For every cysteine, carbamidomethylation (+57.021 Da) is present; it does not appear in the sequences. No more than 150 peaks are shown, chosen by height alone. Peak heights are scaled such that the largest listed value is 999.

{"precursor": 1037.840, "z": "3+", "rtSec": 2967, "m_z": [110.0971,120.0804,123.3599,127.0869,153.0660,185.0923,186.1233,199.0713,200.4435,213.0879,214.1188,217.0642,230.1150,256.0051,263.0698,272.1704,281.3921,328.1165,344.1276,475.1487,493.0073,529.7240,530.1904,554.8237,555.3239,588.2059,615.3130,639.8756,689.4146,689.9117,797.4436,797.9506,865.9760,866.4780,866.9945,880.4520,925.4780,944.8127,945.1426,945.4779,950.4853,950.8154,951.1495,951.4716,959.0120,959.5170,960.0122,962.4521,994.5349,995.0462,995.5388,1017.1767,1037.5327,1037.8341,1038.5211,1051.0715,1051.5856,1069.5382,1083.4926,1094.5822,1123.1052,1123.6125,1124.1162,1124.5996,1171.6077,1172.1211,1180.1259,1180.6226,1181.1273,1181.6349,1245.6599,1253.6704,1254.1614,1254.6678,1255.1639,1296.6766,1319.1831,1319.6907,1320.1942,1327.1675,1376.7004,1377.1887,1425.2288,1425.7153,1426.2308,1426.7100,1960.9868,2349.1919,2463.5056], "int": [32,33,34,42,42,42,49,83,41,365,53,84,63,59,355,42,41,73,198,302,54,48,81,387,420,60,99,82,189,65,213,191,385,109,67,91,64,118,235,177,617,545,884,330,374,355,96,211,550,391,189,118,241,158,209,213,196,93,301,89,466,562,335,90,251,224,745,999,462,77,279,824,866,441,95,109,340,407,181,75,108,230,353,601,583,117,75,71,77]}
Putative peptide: M[+15.9949]DPDMFNGSIAWHSEVGLPVYAHIRPR [99%]
Mods: oxidation on M1 | Molecular formula: C139H207N39O39S2 | Calculated mass: 3110.4855 Da | Protein match: DDB1- and CUL4-associated factor 12-like protein 2 (DCAF12L2, Q5VW00) | Protein's organism: Homo sapiens | Residues the ladder does not order: M1-D2, S14-E15, G17-L18, P19-R25, P26-R27
Peak assignments:
* 272.1704 = y2
* 554.8237 = y9++
* 639.8756 = y11++
* 689.4146 = y12++
* 797.4436 = y14++
* 865.9760 = y15++
* 959.0120 = y16++
* 994.5349 = y17++
* 1051.0715 = y18++
* 1094.5822 = y19++
* 1123.1052 = y20++
* 1180.1259 = y21++
* 1253.6704 = y22++
* 1319.1831 = y23++
* 1376.7004 = y24++
* 1425.2288 = y25++
* 263.0698 = b2
* 475.1487 = b4
* 950.4853 = y16-NH3++
* 1171.6077 = y21-NH3++
* 199.0713 = b2-CH4SO
* 1037.8341 = parent+++
* 185.0923 = DP-CO internal
* 213.0879 = DP internal
* 328.1165 = DPD internal
* 344.1276 = PDM internal
* 120.0804 = Imm-F
* 555.3239 = y9++ M+1
* 689.9117 = y12++ M+1
* 797.9506 = y14++ M+1
* 866.4780 = y15++ M+1
* 959.5170 = y16++ M+1
* 960.0122 = y16++ M+2
* 1123.6125 = y20++ M+1
* 1124.1162 = y20++ M+2
* 1180.6226 = y21++ M+1
* 1181.1273 = y21++ M+2
* 1181.6349 = y21++ M+3
* 1254.1614 = y22++ M+1
* 1254.6678 = y22++ M+2
* 1255.1639 = y22++ M+3
* 1319.6907 = y23++ M+1
* 1320.1942 = y23++ M+2

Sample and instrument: Derived from Homo sapiens. The digestion used trypsin. Fragmentation | HCD.